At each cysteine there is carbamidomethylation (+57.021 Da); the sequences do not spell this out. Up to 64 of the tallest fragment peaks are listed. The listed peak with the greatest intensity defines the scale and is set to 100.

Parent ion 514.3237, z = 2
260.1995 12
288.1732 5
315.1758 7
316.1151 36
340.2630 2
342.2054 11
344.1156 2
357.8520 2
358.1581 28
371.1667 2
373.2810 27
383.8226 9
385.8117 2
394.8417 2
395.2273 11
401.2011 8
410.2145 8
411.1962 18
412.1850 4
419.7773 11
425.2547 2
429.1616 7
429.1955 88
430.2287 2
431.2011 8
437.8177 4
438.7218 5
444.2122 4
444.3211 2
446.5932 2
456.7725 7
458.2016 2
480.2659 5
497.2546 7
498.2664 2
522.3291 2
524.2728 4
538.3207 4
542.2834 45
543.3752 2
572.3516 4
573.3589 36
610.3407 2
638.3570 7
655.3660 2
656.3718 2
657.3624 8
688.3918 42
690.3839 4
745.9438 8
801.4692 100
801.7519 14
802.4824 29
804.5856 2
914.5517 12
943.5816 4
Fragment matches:
801.4692: y7
429.1955: LDEA internal
688.3918: y6
316.1151: DEA internal
573.3589: y5
358.1581: LDE internal
373.2810: y3
914.5517: y8
260.1995: y2
342.2054: LLD internal
340.2630: b3
444.3211: y4
655.3660: b6
Sequences that fit:
1. LLLDEAILK [99%]
Monoisotopic mass: 1026.6325 Da
Precursor mass error: +0.3 ppm
Matched intensity: 58%
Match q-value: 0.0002
Precursor neutral mass: 1026.633 Da
Residues the ladder does not order: L8-K9

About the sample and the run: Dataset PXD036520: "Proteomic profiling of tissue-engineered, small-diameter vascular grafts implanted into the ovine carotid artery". The origin of the sample is Ovis aries. The proteins had been digested by trypsin. Mass spectrometer: timsTOF Pro.